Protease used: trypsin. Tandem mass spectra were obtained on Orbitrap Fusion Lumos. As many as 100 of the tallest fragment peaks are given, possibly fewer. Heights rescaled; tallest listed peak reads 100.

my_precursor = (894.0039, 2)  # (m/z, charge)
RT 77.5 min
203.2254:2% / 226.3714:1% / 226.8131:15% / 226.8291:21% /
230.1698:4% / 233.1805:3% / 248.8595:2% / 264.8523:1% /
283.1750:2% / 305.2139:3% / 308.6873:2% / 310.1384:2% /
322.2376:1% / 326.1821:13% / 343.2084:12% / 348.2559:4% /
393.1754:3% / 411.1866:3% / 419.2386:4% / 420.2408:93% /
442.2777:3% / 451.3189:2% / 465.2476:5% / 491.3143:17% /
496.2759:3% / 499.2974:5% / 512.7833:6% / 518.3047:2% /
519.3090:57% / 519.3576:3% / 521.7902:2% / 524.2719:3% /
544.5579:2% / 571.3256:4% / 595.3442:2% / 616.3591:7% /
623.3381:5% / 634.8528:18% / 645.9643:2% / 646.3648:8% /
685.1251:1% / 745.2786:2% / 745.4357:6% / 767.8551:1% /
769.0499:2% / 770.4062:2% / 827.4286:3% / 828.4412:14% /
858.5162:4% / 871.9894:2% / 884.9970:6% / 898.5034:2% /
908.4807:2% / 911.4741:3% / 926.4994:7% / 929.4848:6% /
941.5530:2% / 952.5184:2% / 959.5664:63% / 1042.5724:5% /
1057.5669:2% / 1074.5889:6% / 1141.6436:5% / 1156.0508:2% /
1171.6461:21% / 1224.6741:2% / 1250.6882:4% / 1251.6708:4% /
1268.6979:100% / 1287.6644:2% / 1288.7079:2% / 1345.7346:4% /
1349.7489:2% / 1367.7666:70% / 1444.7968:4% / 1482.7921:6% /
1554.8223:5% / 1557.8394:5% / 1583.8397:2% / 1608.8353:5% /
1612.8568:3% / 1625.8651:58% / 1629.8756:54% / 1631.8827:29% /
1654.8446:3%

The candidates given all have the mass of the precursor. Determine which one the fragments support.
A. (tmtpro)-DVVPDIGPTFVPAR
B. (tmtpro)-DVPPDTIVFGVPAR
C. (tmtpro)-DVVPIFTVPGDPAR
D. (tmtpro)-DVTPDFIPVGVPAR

Best fit: B

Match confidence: near certain
Annotation: 343.2084 is y3 +PAR, 442.2777 is y4 +V, 499.2974 is y5 +G, 646.3648 is y6 +F, 745.4357 is y7 +V, 858.5162 is y8 +I, 959.5664 is y9 +T, 1074.5889 is y10 +D, 1171.6461 is y11 +P, 1268.6979 is y12 +P, 634.8528 is y12 2+, 1367.7666 is y13 +V, 420.2408 is b1 +(tmtpro)-D, 519.3090 is b2 +V, 616.3591 is b3 +P, 828.4412 is b5 +PD, 929.4848 is b6 +T, 1042.5724 is b7 +I, 1141.6436 is b8 +V, 1288.7079 is b9 +F, 1345.7346 is b10 +G, 1444.7968 is b11 +V, 326.1821 is y3-NH3, 941.5530 is y9-H2O, 1057.5669 is y10-NH3, 1250.6882 is y12-H2O, 1251.6708 is y12-NH3, 1349.7489 is y13-H2O, 911.4741 is b6-H2O, 491.3143 is a2, 884.9970 is p-H2O 2+, 310.1384 is internal PPD, 411.1866 is internal PPDT, 524.2719 is internal PPDTI, 623.3381 is internal PPDTIV, 305.2139 is intact tag